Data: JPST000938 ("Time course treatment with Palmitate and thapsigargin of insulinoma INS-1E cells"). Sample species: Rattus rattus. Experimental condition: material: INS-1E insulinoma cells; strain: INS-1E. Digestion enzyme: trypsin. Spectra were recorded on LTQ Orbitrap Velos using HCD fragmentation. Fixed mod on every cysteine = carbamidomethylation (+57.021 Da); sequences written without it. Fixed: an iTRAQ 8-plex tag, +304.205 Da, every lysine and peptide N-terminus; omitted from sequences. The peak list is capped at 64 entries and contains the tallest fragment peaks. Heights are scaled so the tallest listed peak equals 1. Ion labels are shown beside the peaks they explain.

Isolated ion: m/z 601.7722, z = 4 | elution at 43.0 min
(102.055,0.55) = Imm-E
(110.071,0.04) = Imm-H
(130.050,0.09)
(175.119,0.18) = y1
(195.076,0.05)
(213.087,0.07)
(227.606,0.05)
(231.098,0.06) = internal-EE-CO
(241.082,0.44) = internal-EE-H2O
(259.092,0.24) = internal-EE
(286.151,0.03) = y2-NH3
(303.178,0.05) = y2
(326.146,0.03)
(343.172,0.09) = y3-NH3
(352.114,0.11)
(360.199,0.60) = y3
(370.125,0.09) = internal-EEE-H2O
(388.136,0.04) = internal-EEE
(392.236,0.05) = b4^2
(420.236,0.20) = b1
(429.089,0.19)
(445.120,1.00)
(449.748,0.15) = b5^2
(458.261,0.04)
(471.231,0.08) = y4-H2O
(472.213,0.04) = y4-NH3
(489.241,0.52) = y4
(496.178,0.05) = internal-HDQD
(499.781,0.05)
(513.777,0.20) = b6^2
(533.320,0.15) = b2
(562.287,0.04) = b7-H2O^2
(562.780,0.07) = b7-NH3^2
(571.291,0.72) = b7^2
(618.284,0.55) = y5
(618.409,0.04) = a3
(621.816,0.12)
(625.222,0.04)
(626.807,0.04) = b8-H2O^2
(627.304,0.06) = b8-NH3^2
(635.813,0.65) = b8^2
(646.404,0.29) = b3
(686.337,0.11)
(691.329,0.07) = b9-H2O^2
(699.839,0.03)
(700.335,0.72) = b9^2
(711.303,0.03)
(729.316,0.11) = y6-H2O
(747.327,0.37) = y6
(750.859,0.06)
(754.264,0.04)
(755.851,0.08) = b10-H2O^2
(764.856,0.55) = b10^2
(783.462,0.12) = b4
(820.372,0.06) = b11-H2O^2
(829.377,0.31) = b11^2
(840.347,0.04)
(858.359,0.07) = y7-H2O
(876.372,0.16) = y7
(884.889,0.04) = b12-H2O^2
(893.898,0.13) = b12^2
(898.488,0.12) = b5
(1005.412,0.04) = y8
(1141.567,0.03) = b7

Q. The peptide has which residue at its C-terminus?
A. That is arginine (R).

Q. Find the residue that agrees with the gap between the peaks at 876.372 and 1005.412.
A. The peaks are 129.040 apart, matching glutamate (E) with residue mass 129.043.

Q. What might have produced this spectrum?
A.
  DLIHDQDEEEEEEEGQR, confident

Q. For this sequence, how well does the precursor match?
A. The calculated m/z is 601.7727, so the error is -0.8 ppm.

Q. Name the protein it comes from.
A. NSFL1 cofactor p47 (Nsfl1c, O35987, Rattus norvegicus), residues 77 to 93.